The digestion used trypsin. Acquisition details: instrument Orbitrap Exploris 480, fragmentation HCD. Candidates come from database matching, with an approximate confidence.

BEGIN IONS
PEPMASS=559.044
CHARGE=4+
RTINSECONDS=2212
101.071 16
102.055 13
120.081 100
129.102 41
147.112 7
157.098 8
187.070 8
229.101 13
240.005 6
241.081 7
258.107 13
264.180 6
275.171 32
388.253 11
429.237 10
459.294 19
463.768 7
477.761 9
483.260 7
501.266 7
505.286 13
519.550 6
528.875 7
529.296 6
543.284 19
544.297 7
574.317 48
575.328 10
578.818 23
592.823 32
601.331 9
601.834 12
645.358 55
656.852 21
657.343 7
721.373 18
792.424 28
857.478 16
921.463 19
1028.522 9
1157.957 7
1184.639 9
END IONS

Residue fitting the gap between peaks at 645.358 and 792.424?
A difference of 147.066 is observed; it matches phenylalanine (F), residue mass 147.068.

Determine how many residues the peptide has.
21 amino acid residues.

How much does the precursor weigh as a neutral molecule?
2232.147 Da; that is (m/z − 1.00728) times 4.

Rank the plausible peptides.
GVKSEKDLPMVQEFADAIGAK (99%)

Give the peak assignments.
Q immonium (101.071); E immonium (102.055); F immonium (120.081); a2 (129.102); y1 (147.112); b2 (157.098); AD internal (187.070); PM internal (229.101); QE internal (258.107); y3 (275.171); y4 (388.253); b8^2 (429.237); y5 (459.294); b9^2 (477.761); b5-H2O (483.260); b5 (501.266); b10^2 (543.284); y6 (574.317); b11^2 (592.823); y7 (645.358); b12^2 (656.852); b13^2 (721.373); y8 (792.424); b8 (857.478); y9 (921.463); b11 (1184.639)

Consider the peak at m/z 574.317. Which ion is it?
m/z 574.317 is y6: the last 6 residues (DAIGAK), charge 1+.